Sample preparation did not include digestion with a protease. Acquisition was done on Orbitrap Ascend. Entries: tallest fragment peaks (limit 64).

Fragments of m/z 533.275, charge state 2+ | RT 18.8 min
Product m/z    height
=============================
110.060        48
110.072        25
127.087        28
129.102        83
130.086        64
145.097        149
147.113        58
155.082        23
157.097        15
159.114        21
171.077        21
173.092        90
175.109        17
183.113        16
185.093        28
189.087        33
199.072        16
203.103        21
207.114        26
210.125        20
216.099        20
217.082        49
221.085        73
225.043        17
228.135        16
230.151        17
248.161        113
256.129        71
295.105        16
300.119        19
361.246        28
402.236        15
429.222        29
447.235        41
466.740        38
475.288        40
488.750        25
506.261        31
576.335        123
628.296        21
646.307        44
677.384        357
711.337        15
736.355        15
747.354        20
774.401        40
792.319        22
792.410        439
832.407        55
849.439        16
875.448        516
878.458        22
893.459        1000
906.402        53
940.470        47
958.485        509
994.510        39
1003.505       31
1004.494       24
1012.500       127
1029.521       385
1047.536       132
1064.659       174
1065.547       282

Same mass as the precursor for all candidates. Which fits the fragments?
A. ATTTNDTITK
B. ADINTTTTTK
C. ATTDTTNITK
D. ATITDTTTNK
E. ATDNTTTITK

Answer: C

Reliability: 0.99
Identified fragments:
| m/z | ion |
|---|---|
| 893.459 | y8 |
| 875.448 | y8-18 |
| 792.410 | y7 |
| 677.384 | y6 |
| 1065.547 | precursor |
| 145.097 | a2 |
| 576.335 | y5 |
| 248.161 | y2 |
| 173.092 | b2 |
| 129.102 | y1-18 |
| 256.129 | b3-18 |
| 130.086 | y1-17 |
| 147.113 | y1 |
| 217.082 | int. TD |
| 447.235 | y8(2+) |
| 774.401 | y7-18 |
| 475.288 | y4 |
| 994.510 | y9 |
| 189.087 | int. TD-28 |
| 185.093 | int. TT-18 |
| 361.246 | y3 |
| 488.750 | y9-18(2+) |
| 155.082 | b2-18 |
| 203.103 | int. TT |
| 216.099 | int. TN |
| 175.109 | int. TT-28 |
| 230.151 | y2-18 |
| 199.072 | int. TD-18 |
| 228.135 | int. NI |